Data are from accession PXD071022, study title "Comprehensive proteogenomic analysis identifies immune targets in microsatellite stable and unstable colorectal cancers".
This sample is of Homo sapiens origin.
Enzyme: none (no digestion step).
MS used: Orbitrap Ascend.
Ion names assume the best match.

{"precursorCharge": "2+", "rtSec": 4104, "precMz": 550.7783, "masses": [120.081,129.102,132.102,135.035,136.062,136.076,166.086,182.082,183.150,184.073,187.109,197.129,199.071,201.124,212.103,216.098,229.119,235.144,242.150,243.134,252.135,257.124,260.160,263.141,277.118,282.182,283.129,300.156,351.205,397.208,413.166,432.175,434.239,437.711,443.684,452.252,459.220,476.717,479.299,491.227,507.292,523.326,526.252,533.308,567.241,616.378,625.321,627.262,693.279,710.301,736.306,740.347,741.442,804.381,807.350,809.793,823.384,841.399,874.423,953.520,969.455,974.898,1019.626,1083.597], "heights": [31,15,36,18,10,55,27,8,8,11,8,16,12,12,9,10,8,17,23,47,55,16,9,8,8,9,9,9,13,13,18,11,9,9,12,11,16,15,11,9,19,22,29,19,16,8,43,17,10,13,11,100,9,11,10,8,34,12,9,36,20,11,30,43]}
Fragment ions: 132.102 (y1), 260.160 (y2), 282.182 (b3), 397.208 (b4), 526.252 (b5), 625.321 (b6), 740.347 (b7), 841.399 (b8), 969.455 (b9), 242.150 (y2-H2O), 243.134 (y2-NH3), 823.384 (b8-H2O), 183.150 (a2), 413.166 (internal PADE), 627.262 (internal PADEVD)
Top hit: LPADEVDTQL (prob. 0.99)
Mods: none; Calculated monoisotopic mass: 1099.5397 Da; Precursor mass error: +2.1 ppm; Matched intensity: 35%; Backbone bonds with an ion: 7 of 9; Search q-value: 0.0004; Taxon: Homo sapiens; Order taken from the database: L1-A3